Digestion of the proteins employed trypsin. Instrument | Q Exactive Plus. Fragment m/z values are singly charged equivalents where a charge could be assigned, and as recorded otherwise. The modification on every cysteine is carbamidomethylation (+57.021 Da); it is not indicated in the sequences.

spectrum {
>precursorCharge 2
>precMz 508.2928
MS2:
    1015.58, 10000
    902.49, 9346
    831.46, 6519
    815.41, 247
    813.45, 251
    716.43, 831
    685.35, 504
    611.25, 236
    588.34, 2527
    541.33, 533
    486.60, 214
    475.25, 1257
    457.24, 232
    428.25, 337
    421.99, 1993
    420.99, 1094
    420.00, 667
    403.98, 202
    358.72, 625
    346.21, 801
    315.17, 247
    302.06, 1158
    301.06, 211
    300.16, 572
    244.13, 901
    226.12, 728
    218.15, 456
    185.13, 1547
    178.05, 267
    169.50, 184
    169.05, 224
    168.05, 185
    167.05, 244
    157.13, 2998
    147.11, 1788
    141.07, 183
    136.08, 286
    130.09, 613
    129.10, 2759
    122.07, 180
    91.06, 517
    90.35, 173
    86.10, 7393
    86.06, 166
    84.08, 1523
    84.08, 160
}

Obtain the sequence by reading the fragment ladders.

From precursor m/z 508.2928 and charge 2+, the neutral mass comes to 1014.571 Da.

Start at 19.018 (water plus a proton) and follow the y series from the C-terminus:
y1 147.11: +128.09 = K
y2 218.15: +71.04 = A
y3 346.21: +128.06 = Q
y4 475.25: +129.04 = E
y5 588.34: +113.09 = L/I
y6 716.43: +128.09 = K
y7 831.46: +115.03 = D
y8 902.49: +71.03 = A
Spacing between the final y ion and MH+: 113.09 = L/I

b series, read from the N-terminus, starting from a proton (1.007):
b2 185.13: +184.12 = a gap that fits A + L/I (order open)
b3 300.16: +115.03 = D
b4 428.25: +128.09 = K
b5 541.33: +113.08 = L/I

Match: IADKIEQAK, calculated mass 1014.571 Da. Caveat: nothing in these steps tells L from I.

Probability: 0.99
Assignments: K-17 immonium 84.08, L/I immonium 86.10, y1-18 129.10, y1-17 130.09, y1 147.11, a2 157.13, b2 185.13, y2 218.15, DK internal 244.13, b3 300.16, ADK internal 315.17, y3 346.21, y6^2 358.72, b4 428.25, y4-18 457.24, y4 475.25, b5 541.33, y5 588.34, y6 716.43, y7-18 813.45, y7 831.46, y8 902.49, prec 1015.58